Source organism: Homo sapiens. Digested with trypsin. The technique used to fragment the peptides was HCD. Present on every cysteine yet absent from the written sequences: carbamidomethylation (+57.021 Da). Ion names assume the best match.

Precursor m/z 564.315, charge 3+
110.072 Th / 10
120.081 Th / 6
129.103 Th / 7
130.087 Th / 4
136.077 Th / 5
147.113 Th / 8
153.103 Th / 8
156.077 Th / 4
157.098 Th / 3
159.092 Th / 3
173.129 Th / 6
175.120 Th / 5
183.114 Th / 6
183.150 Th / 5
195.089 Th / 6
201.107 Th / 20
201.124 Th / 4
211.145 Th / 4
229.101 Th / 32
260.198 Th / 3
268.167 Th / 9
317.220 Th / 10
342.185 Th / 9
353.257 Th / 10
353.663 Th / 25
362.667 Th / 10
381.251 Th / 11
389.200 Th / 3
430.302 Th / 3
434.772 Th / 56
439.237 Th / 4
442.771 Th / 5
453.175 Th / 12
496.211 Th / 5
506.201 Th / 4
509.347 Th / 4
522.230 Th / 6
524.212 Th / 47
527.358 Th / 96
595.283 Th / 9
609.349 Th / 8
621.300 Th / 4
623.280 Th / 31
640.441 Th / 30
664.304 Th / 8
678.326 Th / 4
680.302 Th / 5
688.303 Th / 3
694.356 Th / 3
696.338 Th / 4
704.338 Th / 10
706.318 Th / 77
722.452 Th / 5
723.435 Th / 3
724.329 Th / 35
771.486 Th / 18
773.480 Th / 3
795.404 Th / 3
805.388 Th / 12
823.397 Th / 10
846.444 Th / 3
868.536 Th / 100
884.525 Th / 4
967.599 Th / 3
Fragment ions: y1 at 147.113, y2 at 260.198, y3 at 317.220, y4 at 430.302, y5 at 527.358, y6 at 640.441, y7 at 771.486, y8 at 868.536, y8^2+ at 434.772, y9 at 967.599, b4 at 453.175, b5 at 524.212, b6 at 623.280, b7 at 724.329, b7^2+ at 362.667, b8 at 823.397, y1-18 at 129.103, y1-17 at 130.087, b5-18 at 506.201, b7-18 at 706.318, b7-18^2+ at 353.663, b8-18 at 805.388, a6 at 595.283, a7 at 696.338, a8 at 795.404, int. VT-28 at 173.129, int. VT-18 at 183.114, int. IP-28 at 183.150, int. PM-28 at 201.107, int. VT at 201.124, int. IP at 211.145, int. PM at 229.101, int. PLG at 268.167, int. PMI at 342.185, int. IPLG at 381.251, int. PMIP at 439.237, int. PMIPLG at 609.349, imm. H at 110.072
Candidates, best first:
- [+42.0106]-HGSEAVTVPMIPLGLK (confidence 0.99)
Chemical formula: C76H127N19O22S
Bond coverage: 12 of 15
From protein: Rhophilin-1 (RHPN1, Q8TCX5)
Taxon: Homo sapiens